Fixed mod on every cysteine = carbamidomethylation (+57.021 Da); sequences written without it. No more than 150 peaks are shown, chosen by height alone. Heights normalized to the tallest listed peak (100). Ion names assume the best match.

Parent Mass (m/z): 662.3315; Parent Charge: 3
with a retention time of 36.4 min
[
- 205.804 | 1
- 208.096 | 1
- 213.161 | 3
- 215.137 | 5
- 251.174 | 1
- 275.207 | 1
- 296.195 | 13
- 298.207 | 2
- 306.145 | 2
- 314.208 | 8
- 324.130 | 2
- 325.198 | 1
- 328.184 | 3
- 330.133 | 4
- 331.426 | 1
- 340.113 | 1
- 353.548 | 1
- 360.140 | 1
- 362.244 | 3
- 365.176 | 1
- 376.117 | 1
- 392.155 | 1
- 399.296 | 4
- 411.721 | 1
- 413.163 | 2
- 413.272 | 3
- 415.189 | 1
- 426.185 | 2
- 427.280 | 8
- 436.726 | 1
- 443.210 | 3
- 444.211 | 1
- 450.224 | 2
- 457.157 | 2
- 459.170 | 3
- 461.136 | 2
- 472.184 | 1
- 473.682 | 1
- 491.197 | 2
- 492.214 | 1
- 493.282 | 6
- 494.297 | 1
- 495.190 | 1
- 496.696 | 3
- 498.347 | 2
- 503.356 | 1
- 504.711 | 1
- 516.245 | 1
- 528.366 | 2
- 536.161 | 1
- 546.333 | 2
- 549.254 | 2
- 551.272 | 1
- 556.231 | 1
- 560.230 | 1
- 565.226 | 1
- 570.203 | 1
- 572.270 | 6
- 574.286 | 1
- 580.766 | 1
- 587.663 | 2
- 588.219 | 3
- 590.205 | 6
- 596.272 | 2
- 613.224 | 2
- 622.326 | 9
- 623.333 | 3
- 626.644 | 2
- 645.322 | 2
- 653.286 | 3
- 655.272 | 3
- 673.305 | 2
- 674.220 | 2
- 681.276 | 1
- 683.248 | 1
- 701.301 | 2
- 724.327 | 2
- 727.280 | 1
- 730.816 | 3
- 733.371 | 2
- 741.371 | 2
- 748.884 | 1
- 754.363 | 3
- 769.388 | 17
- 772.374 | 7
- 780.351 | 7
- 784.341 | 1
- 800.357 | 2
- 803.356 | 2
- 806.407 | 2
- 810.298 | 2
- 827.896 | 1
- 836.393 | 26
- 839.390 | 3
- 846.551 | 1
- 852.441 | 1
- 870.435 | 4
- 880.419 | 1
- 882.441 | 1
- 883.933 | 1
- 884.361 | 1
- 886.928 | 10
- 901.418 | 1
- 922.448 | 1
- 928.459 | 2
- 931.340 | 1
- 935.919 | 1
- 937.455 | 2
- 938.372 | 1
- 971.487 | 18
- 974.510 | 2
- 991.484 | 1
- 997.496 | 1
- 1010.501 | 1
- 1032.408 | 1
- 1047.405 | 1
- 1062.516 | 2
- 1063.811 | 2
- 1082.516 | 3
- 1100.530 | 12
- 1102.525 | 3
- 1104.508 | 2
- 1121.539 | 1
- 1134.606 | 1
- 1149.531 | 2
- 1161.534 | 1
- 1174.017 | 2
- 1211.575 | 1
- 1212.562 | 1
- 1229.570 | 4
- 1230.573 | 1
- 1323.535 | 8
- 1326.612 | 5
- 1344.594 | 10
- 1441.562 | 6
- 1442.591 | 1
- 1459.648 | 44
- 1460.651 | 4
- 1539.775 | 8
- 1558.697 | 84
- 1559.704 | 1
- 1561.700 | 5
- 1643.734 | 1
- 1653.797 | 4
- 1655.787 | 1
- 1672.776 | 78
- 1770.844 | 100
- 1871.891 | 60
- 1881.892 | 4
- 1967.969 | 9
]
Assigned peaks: 275.21 y2, 362.24 y3, 493.28 y4, 622.33 y5, 769.39 y6, 870.44 y7, 971.49 y8, 1100.53 y9, 1229.57 y10, 1344.59 y11, 1459.65 y12, 1558.70 y13, 836.39 y14++, 1770.84 y15, 1871.89 y16, 215.14 b2, 314.21 b3, 852.44 y7-H2O, 1082.52 y9-H2O, 1211.58 y10-H2O, 1212.56 y10-NH3, 1442.59 y12-NH3, 296.20 b3-H2O, 213.16 internal-VL, 328.18 internal-LVD, 360.14 internal-EET, 459.17 internal-VDDE, 495.19 internal-FEMS, 623.33 y5 13C, 1230.57 y10 13C, 1460.65 y12 13C, 1559.70 y13 13C
First choice: ITVLVDDEETTFEMSKK
Confidence: high
Molecular formula: C86H141N19O32S
Monoisotopic mass: 1983.9711 Da
Mass error: +0.8 ppm
Share of listed intensity explained: 57%
Bonds covered: 15 of 16
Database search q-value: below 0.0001
Source protein: Ring-1,2-phenylacetyl-CoA epoxidase subunit PaaE (SAMN05444388_101898, A0A1M5HKE0)
Residues: 262-278
Precursor neutral mass: 1983.973 Da

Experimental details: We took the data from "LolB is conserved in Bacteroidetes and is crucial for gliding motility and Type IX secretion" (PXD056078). The biological material was derived from Flavobacterium johnsoniae. Digestion enzyme: trypsin. The mass spectrometer used for acquisition was timsTOF Pro.